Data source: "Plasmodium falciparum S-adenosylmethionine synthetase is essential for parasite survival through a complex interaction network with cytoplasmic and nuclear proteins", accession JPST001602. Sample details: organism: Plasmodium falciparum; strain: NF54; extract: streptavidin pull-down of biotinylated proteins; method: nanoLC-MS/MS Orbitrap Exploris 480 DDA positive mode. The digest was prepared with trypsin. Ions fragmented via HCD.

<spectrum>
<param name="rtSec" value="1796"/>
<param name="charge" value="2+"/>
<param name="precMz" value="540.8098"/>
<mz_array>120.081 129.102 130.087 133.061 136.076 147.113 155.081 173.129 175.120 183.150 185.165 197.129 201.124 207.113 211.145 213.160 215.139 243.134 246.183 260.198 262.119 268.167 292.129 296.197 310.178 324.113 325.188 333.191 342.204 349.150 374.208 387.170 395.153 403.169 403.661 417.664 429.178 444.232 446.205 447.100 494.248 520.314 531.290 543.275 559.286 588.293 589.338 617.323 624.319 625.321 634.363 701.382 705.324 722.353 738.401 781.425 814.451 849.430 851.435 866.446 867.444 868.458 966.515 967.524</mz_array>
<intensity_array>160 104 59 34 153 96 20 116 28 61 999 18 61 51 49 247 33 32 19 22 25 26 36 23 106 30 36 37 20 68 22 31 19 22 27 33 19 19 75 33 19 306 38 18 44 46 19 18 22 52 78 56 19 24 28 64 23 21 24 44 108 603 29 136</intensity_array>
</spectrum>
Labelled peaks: F immonium 120.081 | y1-H2O 129.102 | y1-NH3 130.087 | Y immonium 136.076 | y1 147.113 | int PI-CO 183.150 | a2 185.165 | int PI 211.145 | b2 213.160 | int FN 262.119 | y2 310.178 | int NPI 325.188 | int SFN 349.150 | int PIY 374.208 | int SFNP 446.205 | y4 520.314 | y5 634.363 | y6 781.425 | y7-NH3 851.435 | y7 868.458 | y8 967.524
Sequence: IVSFNPIYK
Chance of being right: 0.99
Not ruled out: none in contention
Elemental formula: C53H81N11O13
Calculated mass: 1079.6015 Da
Error: +3.3 ppm
Cleavages seen: 7 of 8
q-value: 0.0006
Observed mass: 1079.605 Da